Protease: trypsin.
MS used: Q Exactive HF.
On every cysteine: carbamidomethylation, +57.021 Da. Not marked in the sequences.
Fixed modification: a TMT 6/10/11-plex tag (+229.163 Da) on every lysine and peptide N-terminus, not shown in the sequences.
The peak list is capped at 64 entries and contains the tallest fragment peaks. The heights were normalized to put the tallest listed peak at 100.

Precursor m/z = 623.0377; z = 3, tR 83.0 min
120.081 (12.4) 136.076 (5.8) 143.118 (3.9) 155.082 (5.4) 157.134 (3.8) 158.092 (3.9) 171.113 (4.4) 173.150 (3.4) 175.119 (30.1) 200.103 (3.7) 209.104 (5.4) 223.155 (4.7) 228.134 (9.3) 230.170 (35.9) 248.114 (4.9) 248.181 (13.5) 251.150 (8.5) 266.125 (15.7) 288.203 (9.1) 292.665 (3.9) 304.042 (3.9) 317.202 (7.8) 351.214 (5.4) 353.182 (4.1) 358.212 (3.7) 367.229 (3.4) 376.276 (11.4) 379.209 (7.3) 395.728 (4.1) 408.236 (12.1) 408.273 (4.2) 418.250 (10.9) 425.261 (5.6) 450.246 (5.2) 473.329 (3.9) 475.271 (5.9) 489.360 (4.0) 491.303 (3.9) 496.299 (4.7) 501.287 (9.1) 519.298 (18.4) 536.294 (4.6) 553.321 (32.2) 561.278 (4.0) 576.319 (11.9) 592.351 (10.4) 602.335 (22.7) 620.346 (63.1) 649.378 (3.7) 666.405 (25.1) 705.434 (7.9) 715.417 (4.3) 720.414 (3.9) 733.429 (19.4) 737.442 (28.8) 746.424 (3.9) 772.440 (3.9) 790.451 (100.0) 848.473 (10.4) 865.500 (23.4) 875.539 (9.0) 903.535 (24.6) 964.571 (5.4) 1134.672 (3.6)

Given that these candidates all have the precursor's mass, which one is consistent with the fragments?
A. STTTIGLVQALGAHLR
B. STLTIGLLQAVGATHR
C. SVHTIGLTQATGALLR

Best fit: A

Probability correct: 99%
Annotated peaks: 143.118 -> int IG-CO, 158.092 -> y1-NH3, 171.113 -> int IG, 175.119 -> y1, 200.103 -> int QA, 209.104 -> int AH, 223.155 -> int HL-CO, 228.134 -> int VQ, 230.170 -> whole tag, 251.150 -> int HL, 266.125 -> int GAH, 288.203 -> y2, 317.202 -> b1, 379.209 -> int LGAH, 408.236 -> y3-NH3, 418.250 -> b2, 425.261 -> y3, 491.303 -> a3, 496.299 -> y4, 501.287 -> b3-H2O, 519.298 -> b3, 536.294 -> y5-NH3, 553.321 -> y5, 592.351 -> a4, 602.335 -> b4-H2O, 620.346 -> b4, 649.378 -> y6-NH3, 666.405 -> y6, 705.434 -> a5, 715.417 -> b5-H2O, 720.414 -> y7-NH3, 733.429 -> b5, 737.442 -> y7, 772.440 -> b6-H2O, 790.451 -> b6, 848.473 -> y8-NH3, 865.500 -> y8, 875.539 -> a7, 903.535 -> b7, 964.571 -> y9, 1134.672 -> y11